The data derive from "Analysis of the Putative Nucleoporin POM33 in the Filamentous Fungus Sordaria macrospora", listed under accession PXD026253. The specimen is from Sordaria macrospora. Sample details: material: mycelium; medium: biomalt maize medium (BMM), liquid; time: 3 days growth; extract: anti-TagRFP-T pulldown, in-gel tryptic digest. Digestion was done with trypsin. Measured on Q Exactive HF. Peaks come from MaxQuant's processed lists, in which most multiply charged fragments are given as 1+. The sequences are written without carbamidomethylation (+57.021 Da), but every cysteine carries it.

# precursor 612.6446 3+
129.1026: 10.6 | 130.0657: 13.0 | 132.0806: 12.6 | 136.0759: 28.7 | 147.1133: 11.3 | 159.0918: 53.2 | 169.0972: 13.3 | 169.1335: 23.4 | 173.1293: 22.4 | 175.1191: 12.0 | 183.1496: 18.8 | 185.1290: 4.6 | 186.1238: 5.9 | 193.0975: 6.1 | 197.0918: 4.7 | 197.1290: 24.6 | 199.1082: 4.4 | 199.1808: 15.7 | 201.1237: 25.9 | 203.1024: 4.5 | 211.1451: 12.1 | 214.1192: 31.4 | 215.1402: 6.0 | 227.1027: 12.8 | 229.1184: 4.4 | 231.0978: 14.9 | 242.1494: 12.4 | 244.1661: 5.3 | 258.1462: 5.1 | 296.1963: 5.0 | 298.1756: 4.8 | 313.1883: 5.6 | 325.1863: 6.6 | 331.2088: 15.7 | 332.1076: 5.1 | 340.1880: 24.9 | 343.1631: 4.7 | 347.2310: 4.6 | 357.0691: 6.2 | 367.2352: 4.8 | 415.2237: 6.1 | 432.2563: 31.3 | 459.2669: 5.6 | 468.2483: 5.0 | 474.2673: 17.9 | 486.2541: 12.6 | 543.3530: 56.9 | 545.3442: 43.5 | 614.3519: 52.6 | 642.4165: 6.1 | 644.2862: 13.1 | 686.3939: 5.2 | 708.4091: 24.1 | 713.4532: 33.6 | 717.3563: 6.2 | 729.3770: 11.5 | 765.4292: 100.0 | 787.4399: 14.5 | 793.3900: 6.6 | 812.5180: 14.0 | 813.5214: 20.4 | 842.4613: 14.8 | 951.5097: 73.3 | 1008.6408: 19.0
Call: VNVDTDLQWGYLTGVR
Chance of being right: 0.90
Modified residues: none
Theoretical neutral mass: 1834.9214 Da
Bond coverage: 10 of 15
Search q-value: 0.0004
Protein's organism: Sordaria macrospora
Order not fixed by the main ion series: V1-N2, D4-D6, L7-Q8, G14-V15
Ion assignments:
immonium Y	136.0759
immonium W	159.0918
y1	175.1191
a2	186.1238
b2-NH3	197.0918
int. LT-H2O	197.1290
int. DL-CO	201.1237
b2	214.1192
int. LT	215.1402
int. DL	229.1184
int. LQ	242.1494
int. TGV	258.1462
b3	313.1883
y3	331.2088
int. DTD	332.1076
y4-NH3	415.2237
y4	432.2563
y5	545.3442
b6	644.2862
y6	708.4091
y7	765.4292
y8	951.5097